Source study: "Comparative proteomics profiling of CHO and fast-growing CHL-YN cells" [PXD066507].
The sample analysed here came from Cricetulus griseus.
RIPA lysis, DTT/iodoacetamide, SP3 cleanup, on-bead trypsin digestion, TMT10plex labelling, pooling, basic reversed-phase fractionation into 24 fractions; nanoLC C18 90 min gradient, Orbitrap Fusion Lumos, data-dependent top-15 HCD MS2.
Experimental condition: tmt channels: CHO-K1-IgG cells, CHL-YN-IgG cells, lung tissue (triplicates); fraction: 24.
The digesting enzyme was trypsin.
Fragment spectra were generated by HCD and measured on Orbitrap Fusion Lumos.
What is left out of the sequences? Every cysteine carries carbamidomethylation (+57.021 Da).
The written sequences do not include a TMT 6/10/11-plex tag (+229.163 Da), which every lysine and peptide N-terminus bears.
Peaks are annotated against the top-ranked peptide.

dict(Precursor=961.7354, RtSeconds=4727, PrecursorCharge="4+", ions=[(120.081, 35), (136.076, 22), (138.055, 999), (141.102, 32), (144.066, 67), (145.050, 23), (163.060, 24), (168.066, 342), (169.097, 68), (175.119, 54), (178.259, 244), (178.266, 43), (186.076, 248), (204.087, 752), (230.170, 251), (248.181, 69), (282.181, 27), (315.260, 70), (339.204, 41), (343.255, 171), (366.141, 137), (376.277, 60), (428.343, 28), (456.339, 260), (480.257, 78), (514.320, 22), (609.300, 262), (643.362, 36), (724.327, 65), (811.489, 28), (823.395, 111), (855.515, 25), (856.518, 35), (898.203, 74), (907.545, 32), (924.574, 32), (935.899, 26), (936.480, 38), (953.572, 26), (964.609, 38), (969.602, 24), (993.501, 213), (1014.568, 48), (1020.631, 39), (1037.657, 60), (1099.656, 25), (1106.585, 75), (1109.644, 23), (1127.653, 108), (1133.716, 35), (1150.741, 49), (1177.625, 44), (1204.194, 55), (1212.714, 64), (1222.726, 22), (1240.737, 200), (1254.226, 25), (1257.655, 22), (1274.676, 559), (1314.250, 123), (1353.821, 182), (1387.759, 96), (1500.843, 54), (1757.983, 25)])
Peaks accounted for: y1 +R = 175.119, y4 +GTF = 480.257, y5 +E = 609.300, y6 +D = 724.327, y7 +V = 823.395, y8 +I = 936.480, y9 +G = 993.501, y10 +I = 1106.585, y11 +A = 1177.625, y12 +P = 1274.676, y13 +L = 1387.759, y14 +L = 1500.843, y17 +GSL = 1757.983, b1 +I = 343.255, b2 +L = 456.339, b6 = 811.489, b7 +L = 924.574, b8 +L = 1037.657, b9 +L = 1150.741, y12-NH3 = 1257.655, b7-NH3 = 907.545, b8-NH3 = 1020.631, b9-NH3 = 1133.716, a1 = 315.260, a2 = 428.343, ox HexNAc fragment = 138.055, ox HexNAc fragment = 144.066, ox HexNAc-2H2O = 168.066, ox HexNAc-H2O = 186.076, ox HexNAc = 204.087, ox HexHexNAc = 366.141, Y0²⁺ = 1212.714, Y1²⁺ = 1314.250, int. PA-CO = 141.102, int. PA = 169.097, int. LPA = 282.181, int. PAIG = 339.204, imm. F = 120.081, cleaved tag = 230.170
Call: ILPN(HexNAc3Hex5)GSLLLPAIGIVDEGTFR 90%
Modified residues: an N-glycan of composition HexNAc3Hex5 on N4
Molecular formula: C163[13C]4H276N29[15N]O71
Monoisotopic mass: 3842.9013 Da
Bonds covered: 16 of 20
Neutral mass: 3842.912 Da